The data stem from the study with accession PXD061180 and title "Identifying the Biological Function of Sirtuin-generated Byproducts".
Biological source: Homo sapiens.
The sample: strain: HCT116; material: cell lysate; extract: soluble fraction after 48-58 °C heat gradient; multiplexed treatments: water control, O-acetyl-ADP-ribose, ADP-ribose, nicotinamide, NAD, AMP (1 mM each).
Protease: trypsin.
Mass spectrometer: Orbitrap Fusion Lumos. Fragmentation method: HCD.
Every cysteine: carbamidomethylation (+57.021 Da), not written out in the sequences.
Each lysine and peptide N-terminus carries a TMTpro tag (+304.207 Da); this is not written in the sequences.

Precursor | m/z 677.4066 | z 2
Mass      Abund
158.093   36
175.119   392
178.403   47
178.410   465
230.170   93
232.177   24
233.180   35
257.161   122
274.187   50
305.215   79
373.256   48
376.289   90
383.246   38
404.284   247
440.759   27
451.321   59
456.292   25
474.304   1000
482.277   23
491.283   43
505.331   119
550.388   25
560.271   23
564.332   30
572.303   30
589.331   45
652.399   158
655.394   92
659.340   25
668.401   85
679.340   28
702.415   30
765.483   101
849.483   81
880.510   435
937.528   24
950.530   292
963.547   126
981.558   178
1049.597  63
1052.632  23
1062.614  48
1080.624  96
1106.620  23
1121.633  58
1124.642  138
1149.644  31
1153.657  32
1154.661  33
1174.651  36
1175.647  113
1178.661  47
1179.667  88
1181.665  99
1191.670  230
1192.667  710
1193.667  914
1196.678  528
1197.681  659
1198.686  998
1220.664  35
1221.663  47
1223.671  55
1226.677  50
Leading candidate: VTFLDTVVR [near certain]
Molecular formula: C56[13C]7H105N13[15N]2O17
Theoretical neutral mass: 1352.7988 Da
Precursor mass error: -0.1 ppm
Matched intensity: 39%
Backbone bonds with an ion: 8 of 8
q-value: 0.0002
Protein match: Autophagy-related protein 2 homolog A (ATG2A, Q2TAZ0)
Protein positions: 169-177
Species: Homo sapiens
Annotation:
y1-NH3	158.093
y1	175.119
y2-NH3	257.161
y2	274.187
intact tag	305.215
y3	373.256
a1	376.289
b1	404.284
y4-H2O	456.292
y4	474.304
b2	505.331
y5-NH3	572.303
y5	589.331
b3	652.399
precursor-H2O^2	668.401
y6	702.415
b4	765.483
y7	849.483
b5	880.510
y8	950.530
b6-H2O	963.547
b6	981.558
a7	1052.632
b7-H2O	1062.614
b7	1080.624